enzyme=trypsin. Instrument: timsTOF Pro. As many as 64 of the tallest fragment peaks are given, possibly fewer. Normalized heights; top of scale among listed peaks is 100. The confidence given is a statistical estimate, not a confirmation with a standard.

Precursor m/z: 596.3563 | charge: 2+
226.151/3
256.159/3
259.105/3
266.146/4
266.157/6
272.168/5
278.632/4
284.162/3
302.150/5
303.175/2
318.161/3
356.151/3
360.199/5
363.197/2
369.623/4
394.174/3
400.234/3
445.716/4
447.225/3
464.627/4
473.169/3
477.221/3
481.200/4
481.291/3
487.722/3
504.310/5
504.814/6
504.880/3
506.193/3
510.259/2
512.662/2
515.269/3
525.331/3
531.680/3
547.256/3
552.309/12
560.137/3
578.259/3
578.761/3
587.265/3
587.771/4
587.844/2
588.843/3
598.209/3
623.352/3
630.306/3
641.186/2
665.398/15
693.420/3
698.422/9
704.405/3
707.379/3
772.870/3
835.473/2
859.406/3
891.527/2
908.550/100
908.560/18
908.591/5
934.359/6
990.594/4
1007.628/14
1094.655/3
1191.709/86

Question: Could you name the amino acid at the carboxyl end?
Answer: The residue is lysine (K).

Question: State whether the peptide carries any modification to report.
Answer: No, there is none to report.

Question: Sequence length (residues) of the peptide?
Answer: Residues: 11.

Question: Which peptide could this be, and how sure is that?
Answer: PSVPIQVNLPK
Confidence: near certain

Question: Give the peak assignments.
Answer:
- b3-H2O, 266.146
- b3, 284.162
- b4-H2O, 363.197
- y9 2+, 504.310
- y9 2+ iso1, 504.814
- parent-NH3 2+, 587.844
- y6, 698.422
- b7-NH3, 704.405
- b8, 835.473
- y8-NH3, 891.527
- y8, 908.560
- y9-NH3, 990.594
- y9, 1007.628
- y10, 1094.655
- parent, 1191.709

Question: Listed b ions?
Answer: b3 and b8.

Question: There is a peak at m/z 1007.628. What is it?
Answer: The peak at m/z 1007.628 comes from y9, that is, the last 9 residues (VPIQVNLPK), charge 1+.